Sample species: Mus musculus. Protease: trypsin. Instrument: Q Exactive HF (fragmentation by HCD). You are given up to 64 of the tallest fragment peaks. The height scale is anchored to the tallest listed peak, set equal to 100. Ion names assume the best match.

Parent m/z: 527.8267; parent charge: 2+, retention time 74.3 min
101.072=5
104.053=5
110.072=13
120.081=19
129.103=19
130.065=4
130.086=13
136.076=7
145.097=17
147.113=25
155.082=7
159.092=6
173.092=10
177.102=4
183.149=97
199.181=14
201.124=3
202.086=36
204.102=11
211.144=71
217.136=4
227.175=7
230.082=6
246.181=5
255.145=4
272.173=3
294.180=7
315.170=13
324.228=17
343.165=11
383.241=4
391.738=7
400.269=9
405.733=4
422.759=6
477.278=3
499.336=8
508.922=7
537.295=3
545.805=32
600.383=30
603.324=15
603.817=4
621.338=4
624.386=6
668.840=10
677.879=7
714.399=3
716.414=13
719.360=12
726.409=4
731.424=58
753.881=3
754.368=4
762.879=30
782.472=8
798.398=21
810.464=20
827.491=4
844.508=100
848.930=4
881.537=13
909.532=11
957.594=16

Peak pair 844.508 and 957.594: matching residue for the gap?
Observed difference: 113.086. Matching residue: leucine or isoleucine (L/I). Residue mass: 113.084.

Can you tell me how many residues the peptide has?
Its length is 9 residues.

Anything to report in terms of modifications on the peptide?
No modification to report.

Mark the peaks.
y1 +K 147.113; y3 +PR 400.269; y4 +V 499.336; y5 +T 600.383; y6 +M 731.424; y7 +I 844.508; y7++ 422.759; y8 +I 957.594; b2 +PI 211.144; b3 +I 324.228; y1-H2O 129.103; y1-NH3 130.086; y3-NH3 383.241; y6-NH3 714.399; a2 183.149; II-CO internal 199.181; TV internal 201.124; II internal 227.175; imm. M 104.053

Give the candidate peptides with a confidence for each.
PIIMTVPRK, 0.99

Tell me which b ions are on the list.
b2 and b3.